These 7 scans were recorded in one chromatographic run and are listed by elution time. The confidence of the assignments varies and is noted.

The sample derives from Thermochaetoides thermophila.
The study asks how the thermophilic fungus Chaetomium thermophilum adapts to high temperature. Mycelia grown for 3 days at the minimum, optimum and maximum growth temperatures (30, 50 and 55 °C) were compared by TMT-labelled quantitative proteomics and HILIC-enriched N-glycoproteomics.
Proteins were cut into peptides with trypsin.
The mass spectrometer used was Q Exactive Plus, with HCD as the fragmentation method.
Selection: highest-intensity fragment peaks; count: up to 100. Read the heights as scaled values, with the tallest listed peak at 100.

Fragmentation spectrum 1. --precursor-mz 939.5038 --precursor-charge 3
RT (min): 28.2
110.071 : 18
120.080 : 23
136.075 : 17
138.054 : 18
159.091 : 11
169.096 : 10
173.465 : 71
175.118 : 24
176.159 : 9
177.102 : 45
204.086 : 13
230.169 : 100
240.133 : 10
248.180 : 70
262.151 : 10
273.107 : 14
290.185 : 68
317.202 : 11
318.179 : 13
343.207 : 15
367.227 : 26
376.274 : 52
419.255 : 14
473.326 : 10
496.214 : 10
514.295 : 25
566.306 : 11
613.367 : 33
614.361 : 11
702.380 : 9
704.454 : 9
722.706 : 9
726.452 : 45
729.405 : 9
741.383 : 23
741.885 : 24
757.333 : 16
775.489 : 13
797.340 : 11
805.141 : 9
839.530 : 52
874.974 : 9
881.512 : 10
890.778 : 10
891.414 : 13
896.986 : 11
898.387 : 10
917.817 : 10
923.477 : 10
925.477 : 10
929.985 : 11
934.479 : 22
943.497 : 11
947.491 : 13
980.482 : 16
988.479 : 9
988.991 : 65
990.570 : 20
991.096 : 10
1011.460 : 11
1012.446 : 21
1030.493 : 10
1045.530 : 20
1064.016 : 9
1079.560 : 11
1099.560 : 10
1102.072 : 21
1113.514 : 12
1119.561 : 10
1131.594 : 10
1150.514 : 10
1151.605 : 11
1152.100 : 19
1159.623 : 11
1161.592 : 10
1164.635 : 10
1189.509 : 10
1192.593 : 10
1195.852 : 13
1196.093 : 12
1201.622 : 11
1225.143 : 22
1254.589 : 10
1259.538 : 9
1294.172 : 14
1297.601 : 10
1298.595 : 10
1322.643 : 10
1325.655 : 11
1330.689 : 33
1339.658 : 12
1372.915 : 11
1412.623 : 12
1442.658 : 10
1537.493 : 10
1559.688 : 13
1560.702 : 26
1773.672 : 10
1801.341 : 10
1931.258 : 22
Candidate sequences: {"[+229.1629]-HFVLLPPWDAAC[+57.0215]VNEQPLRPAR isolated at M+1": "highly likely, 90%"}
From protein: JmjC domain-containing protein (CTHT_0065950, G0SGD7)
Annotated peaks: {"230.169": "cleaved tag", "988.991": "y17²⁺", "839.530": "b5", "726.452": "b4", "613.367": "b3", "367.227": "b1", "514.295": "b2", "741.885": "y13²⁺+i", "175.118": "y1", "741.383": "y13²⁺", "120.080": "immonium F", "1225.143": "y21²⁺", "1102.072": "y19²⁺", "1045.530": "y18²⁺", "1152.100": "y20²⁺+i", "110.071": "immonium H", "980.482": "y17-NH3²⁺", "343.207": "y3", "419.255": "y7²⁺", "1151.605": "y20²⁺", "159.091": "immonium W", "925.477": "b14²⁺", "496.214": "int(PPWD)"}

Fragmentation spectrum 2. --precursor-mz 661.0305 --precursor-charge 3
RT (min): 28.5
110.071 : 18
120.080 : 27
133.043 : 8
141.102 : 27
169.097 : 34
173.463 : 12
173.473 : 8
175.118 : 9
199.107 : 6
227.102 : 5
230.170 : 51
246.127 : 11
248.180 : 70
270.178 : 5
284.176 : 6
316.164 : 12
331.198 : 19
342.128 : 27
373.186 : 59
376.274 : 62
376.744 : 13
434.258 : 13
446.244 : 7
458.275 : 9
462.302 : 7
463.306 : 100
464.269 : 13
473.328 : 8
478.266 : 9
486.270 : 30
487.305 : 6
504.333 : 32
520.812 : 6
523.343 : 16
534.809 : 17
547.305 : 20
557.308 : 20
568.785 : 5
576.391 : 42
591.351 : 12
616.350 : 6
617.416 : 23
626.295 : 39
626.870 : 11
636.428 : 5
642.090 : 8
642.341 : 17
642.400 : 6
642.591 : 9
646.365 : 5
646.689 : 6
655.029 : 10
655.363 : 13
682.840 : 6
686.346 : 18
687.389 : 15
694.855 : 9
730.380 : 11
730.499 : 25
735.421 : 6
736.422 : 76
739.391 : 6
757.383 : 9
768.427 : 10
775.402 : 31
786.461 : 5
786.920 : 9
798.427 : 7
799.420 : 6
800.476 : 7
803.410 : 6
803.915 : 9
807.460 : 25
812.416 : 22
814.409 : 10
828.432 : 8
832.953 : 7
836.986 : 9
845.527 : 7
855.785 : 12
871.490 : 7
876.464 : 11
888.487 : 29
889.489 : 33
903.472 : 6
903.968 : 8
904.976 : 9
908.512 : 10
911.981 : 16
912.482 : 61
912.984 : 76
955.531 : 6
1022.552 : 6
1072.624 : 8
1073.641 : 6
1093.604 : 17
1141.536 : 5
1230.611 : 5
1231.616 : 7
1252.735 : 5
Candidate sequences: {"[+229.1629]-SETDLLPEDIIQK[+229.1629] plus a sodium ion in place of a proton (+21.982 Da), site not determined": "highly likely, 90%"}
From protein: Putative actin binding protein (CTHT_0059400, G0SER2)
Annotated peaks: {"376.274": "y1", "230.170": "cleaved tag", "504.333": "y2", "775.402": "b5", "888.487": "b6", "730.499": "y4", "617.416": "y3", "547.305": "y7²⁺", "1093.604": "y7", "655.363": "p-NH3³⁺", "768.427": "y11²⁺", "655.029": "p-H2O³⁺", "845.527": "y5", "446.244": "b2", "832.953": "y12²⁺", "487.305": "y2-NH3"}

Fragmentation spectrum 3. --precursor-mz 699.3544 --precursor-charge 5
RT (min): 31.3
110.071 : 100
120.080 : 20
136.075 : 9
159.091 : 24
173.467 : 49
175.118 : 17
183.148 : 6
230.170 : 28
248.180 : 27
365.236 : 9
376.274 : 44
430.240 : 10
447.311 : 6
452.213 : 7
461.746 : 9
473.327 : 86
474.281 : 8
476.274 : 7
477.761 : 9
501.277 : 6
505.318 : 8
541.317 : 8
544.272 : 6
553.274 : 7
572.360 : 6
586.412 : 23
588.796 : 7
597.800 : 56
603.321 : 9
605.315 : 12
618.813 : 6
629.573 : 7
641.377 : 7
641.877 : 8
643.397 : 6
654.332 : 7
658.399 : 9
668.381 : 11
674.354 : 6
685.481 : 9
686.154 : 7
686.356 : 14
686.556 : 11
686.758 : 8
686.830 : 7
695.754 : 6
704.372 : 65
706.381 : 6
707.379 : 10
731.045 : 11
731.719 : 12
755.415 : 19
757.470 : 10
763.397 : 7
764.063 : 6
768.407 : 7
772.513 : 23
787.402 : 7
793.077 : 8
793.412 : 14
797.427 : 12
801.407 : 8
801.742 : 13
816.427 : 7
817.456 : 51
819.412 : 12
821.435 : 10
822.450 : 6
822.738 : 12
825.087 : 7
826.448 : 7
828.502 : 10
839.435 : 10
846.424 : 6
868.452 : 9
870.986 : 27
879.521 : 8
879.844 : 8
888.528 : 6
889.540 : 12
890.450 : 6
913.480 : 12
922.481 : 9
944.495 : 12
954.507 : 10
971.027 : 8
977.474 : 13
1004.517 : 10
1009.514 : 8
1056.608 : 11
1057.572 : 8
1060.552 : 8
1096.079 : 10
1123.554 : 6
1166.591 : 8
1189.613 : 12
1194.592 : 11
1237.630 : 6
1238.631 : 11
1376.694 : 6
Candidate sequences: {"[+229.1629]-M[+15.9949]VEVDASHWALWERPAEVNAHLTEWLR isolated at M+2": "highly likely, 90%", "[+229.1629]-M[+15.9949]VEVDASHWALWERPAEVN[+0.9840]AHLTEWLR isolated at M+1": "less likely, 10%"}
The extra dalton could be deamidation or an isotope peak.
From protein: AB hydrolase-1 domain-containing protein (CTHT_0024670, G0S5L4)
Annotated peaks (first sequence): {"110.071": "immonium H", "817.456": "y6", "230.170": "cleaved tag", "159.091": "immonium W", "755.415": "b5-CH4SO", "175.118": "y1", "793.412": "y19³⁺+i", "686.356": "y5-H2O", "977.474": "b7", "822.738": "b19³⁺", "913.480": "b7-CH4SO", "605.315": "b3", "819.412": "b5", "731.045": "y18³⁺", "1096.079": "y18²⁺", "707.379": "y17³⁺", "954.507": "y7", "477.761": "y7²⁺", "603.321": "y4", "541.317": "b3-CH4SO", "793.077": "y19³⁺", "474.281": "y3", "801.407": "b5-H2O", "1060.552": "y17²⁺", "476.274": "b2", "686.154": "p-CH4SO⁵⁺", "768.407": "y13²⁺", "826.448": "b6-CH4SO", "890.450": "b6", "846.424": "b20³⁺"}

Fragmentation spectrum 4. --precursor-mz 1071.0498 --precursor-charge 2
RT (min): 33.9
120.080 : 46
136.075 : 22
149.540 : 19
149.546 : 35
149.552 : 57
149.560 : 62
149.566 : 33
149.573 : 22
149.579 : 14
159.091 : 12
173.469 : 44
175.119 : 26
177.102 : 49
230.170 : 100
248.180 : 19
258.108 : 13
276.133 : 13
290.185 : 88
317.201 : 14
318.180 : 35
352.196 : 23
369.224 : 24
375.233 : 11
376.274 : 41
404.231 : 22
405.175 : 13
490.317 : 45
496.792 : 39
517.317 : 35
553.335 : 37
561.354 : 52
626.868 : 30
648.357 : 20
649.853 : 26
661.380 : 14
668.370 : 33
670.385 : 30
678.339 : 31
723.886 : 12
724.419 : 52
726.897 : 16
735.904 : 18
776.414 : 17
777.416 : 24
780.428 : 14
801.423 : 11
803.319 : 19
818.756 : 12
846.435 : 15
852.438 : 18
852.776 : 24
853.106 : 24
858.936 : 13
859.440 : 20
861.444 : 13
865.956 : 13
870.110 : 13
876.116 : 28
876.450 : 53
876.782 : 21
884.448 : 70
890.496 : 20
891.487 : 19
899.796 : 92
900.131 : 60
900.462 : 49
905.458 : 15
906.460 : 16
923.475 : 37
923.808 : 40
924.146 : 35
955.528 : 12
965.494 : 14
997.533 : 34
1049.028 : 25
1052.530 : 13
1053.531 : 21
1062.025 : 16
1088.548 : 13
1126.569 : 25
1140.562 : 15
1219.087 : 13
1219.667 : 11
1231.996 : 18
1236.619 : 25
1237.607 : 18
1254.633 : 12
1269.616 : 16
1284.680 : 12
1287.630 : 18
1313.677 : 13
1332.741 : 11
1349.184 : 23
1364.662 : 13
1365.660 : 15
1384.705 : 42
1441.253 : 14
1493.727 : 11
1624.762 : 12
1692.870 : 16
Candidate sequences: {"[+229.1629]-SSLMQEFSFWPTTPPR isolated at M+1": "more likely than not, 80%"}
Annotated peaks: {"230.170": "cleaved tag", "120.080": "immonium F", "517.317": "b3", "668.370": "y6", "175.119": "y1", "369.224": "y3", "777.416": "b5+i", "352.196": "y3-NH3", "404.231": "b2", "1053.531": "b7+i", "648.357": "b4", "776.414": "b5", "906.460": "b6+i", "1062.025": "p-NH3²⁺", "905.458": "b6", "1365.660": "y11+i", "317.201": "b1", "1364.662": "y11", "1088.548": "y9", "1052.530": "b7", "159.091": "immonium W"}

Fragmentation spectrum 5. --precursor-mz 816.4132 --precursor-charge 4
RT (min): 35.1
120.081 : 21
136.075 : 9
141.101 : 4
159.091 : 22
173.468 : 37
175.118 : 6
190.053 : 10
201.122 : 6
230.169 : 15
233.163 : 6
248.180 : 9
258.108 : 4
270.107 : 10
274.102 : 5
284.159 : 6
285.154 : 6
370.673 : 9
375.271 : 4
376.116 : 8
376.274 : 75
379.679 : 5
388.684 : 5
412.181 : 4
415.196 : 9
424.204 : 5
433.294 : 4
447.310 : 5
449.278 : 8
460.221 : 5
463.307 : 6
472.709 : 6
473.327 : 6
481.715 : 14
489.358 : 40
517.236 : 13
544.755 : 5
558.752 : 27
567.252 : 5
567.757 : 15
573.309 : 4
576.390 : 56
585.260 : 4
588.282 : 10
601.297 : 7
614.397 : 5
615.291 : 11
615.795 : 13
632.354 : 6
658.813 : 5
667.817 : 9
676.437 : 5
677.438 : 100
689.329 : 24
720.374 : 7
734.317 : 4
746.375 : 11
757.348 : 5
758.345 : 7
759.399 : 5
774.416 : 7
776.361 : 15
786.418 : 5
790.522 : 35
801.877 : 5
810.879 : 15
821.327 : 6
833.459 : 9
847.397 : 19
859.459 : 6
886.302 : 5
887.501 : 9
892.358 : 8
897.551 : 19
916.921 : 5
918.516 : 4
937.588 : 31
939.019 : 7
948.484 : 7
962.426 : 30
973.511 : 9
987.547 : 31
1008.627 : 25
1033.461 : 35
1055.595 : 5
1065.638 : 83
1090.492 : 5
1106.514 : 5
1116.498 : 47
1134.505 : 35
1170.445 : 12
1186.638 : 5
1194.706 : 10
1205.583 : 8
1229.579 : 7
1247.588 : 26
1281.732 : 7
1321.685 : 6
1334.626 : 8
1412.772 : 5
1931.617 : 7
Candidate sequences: {"[+229.1629]-DDQTSADATISSQATGAMSWAFITSLK[+229.1629] isolated at M+1": "almost certain, 99%"}
From protein: Peptidase C14 caspase domain-containing protein (CTHT_0074520, G0SI51)
Annotated peaks: {"677.438": "y4", "376.274": "y1", "576.390": "y3", "1116.498": "b9-H2O", "489.358": "y2", "790.522": "y5", "1134.505": "b9", "1033.461": "b8", "937.588": "y6", "962.426": "b7", "1247.588": "b10", "1008.627": "y7", "689.329": "b4", "159.091": "immonium W", "120.081": "immonium F", "847.397": "b6", "230.169": "cleaved tag", "776.361": "b5", "588.282": "b3", "1194.706": "y8", "1334.626": "b11", "1229.579": "b10-H2O", "758.345": "b5-H2O", "1281.732": "y9", "201.122": "int(IS)", "1412.772": "y10", "1106.514": "a9", "274.102": "int(SAD)", "460.221": "b2", "258.108": "int(ADA)"}

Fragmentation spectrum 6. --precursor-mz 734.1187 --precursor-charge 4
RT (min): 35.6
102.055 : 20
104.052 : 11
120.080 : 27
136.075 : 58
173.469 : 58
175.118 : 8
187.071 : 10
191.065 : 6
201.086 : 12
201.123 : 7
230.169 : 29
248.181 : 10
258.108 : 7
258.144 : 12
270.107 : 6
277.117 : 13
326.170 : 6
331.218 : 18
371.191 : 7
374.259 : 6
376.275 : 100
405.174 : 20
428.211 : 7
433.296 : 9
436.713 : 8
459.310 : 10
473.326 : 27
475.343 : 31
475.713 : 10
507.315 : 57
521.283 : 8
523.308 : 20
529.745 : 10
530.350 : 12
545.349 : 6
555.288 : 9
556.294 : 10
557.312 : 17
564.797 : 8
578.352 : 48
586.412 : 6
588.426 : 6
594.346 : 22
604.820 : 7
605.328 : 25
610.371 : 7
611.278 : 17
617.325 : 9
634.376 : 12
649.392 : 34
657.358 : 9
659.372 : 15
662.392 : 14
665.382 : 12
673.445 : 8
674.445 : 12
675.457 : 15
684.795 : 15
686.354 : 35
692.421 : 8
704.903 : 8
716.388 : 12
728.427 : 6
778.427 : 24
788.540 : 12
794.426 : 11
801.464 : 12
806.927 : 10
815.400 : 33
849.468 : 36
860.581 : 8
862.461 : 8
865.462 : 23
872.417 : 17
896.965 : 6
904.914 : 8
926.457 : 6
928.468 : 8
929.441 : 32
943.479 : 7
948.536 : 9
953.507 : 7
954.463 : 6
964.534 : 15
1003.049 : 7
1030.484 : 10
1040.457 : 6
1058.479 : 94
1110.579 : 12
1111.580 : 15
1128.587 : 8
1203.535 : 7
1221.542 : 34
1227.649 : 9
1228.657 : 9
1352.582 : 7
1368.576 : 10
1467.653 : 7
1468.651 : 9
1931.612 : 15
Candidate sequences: {"[+229.1629]-TPEEEGGEYM[+15.9949]VFEQLVAEAAMK[+229.1629] isolated at M+1": "highly likely, 90%"}
From protein: J domain-containing protein (CTHT_0047810, G0SAU4)
Annotated peaks: {"376.275": "y1", "1058.479": "b8", "136.075": "immonium Y", "507.315": "y2", "578.352": "y3", "849.468": "y6", "686.354": "b4", "1221.542": "b9", "649.392": "y4", "815.400": "b5", "929.441": "b7", "230.169": "cleaved tag", "120.080": "immonium F", "778.427": "y5", "405.174": "int(FEQ)", "102.055": "immonium E", "331.218": "b1", "557.312": "b3", "872.417": "b6", "277.117": "int(FE)", "201.086": "int(AE)", "104.052": "immonium M", "1030.484": "a8", "1368.576": "b10", "187.071": "int(EG)", "1468.651": "b11+i", "948.536": "y7", "258.108": "int(EQ)", "371.191": "int(EQL)", "1203.535": "b9-H2O", "1467.653": "b11", "1040.457": "b8-H2O"}

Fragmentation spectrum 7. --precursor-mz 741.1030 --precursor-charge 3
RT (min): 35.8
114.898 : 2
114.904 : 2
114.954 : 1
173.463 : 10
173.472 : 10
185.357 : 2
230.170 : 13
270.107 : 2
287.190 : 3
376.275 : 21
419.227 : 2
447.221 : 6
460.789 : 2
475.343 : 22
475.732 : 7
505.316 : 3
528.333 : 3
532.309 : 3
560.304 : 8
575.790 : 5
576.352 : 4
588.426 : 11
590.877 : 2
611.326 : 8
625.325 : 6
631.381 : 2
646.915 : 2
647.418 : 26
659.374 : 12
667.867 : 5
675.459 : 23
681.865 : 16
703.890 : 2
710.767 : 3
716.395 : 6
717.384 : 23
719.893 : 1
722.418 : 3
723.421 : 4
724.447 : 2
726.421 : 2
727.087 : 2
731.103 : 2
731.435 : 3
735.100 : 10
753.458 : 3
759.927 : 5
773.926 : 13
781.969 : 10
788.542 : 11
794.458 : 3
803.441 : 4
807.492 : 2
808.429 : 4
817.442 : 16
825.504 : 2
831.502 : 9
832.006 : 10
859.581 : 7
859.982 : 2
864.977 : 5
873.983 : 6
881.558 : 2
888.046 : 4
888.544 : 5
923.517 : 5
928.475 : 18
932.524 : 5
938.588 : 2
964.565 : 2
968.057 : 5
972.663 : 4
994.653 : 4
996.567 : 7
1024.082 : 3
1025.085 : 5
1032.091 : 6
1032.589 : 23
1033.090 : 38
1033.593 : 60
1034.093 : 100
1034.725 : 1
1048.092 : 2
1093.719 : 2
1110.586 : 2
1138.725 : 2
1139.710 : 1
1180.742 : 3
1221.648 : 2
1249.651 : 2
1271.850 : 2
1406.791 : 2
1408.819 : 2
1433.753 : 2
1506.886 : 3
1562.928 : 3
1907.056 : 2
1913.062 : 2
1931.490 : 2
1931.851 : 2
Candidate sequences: no peptide assigned